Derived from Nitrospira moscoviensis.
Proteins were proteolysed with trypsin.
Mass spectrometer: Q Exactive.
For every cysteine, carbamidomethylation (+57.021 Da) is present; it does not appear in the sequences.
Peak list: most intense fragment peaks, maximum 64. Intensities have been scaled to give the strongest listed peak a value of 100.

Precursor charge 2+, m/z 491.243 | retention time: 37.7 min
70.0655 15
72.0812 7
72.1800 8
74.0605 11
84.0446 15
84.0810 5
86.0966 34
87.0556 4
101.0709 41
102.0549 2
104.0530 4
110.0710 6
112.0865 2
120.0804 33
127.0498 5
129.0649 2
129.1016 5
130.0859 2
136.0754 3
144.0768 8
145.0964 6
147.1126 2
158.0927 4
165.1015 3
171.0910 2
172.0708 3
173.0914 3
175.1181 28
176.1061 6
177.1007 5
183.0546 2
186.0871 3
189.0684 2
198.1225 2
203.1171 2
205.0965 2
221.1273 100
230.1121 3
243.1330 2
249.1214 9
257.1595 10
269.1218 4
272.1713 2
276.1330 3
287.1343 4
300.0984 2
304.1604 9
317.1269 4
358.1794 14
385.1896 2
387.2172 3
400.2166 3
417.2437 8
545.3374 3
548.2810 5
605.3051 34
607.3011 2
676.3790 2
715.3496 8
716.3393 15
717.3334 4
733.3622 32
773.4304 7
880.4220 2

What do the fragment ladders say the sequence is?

Taking the precursor at m/z 491.243 with its charge of 2+, we get a neutral mass of 980.471 Da.

y series (read from the C-terminus; start 19.018, water plus a proton):
y1 175.1181: +156.1003 = R
y2 304.1604: +129.0423 = E
y3 417.2437: +113.0833 = L/I
y4 548.2810: +131.0373 = M
y5 605.3051: +57.0241 = G
y6 733.3622: +128.0571 = Q
y7 880.4220: +147.0598 = F
The last y ion falls 101.06 short of MH+, which corresponds to T

Assigned peptide TFQGMIER, theoretical mass 980.475 Da. Caveat: nothing in these steps tells L from I.

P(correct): 99%
Annotation: a2 = 221.1273; Q immonium = 101.0709; y5 = 605.3051; L/I immonium = 86.0966; F immonium = 120.0804; y6 = 733.3622; y1 = 175.1181; y6-NH3 = 716.3393; E-H2O immonium = 84.0446; y6-H2O 2+ = 358.1794; a1 = 74.0605; y2 = 304.1604; b2 = 249.1214; y3 = 417.2437; y6-H2O = 715.3496; y4 = 548.2810; M immonium = 104.0530; y2-NH3 = 287.1343; y1-NH3 = 158.0927; internal QGM = 317.1269; internal FQ = 276.1330; internal QG = 186.0871; y3-NH3 = 400.2166; R-NH3 immonium = 112.0865; internal IE = 243.1330; y7 = 880.4220; internal GM = 189.0684; E immonium = 102.0549